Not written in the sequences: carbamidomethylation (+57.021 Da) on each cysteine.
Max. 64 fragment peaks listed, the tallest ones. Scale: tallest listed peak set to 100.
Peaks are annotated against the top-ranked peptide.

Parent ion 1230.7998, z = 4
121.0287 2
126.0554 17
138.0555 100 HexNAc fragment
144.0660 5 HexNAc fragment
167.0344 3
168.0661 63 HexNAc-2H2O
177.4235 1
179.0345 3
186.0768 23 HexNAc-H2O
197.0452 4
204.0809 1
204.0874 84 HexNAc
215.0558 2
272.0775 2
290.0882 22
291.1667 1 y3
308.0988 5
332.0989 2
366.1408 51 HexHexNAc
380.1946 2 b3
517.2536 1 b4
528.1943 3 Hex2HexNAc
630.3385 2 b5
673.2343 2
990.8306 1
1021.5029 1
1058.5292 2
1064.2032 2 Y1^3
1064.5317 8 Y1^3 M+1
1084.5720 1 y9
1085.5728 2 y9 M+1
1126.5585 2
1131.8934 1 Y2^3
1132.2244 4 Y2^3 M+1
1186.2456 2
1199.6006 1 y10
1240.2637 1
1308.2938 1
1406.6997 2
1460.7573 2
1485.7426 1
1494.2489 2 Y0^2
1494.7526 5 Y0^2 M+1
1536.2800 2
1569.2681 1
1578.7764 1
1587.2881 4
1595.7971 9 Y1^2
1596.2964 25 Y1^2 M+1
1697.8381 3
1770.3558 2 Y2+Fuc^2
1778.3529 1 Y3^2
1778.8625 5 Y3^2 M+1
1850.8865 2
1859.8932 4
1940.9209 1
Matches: {"ELHHLQEQNVSNVFLDKEEFFIGSK, glycosylated (about 1931 Da of glycan, composition uncertain), taking the precursor as the M+2 isotope peak": 0.90}

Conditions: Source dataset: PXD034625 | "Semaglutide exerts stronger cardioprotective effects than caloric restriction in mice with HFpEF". This one is from Mus musculus. Aged female mice were fed a high-fat diet with angiotensin II infusion to model HFpEF, then treated with semaglutide, vehicle or pair feeding, and compared with chow controls. Left ventricle and plasma proteomes were measured. Sample details: material: blood plasma. The enzyme used for digestion was trypsin. Spectra were acquired by HCD fragmentation.